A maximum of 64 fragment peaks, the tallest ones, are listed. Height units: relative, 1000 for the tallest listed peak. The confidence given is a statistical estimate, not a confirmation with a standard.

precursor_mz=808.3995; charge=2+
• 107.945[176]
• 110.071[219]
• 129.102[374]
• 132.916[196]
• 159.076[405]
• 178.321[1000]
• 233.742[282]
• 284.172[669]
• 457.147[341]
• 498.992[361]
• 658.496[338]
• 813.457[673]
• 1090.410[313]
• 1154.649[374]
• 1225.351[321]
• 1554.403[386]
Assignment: ASSDTNNITLDSLHK
Certainty: 60%
Observed mass: 1614.784 Da
Identified fragments:
110.07,H immonium
129.10,y1-H2O+
159.08,b2+
284.17,y2+
813.46,y7+

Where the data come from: Organism(s): Xenopus laevis. Conditions of this sample: material: egg extract replicating chromatin; fraction: band 09. The sample was digested using trypsin. Spectra were acquired on Orbitrap Fusion Lumos.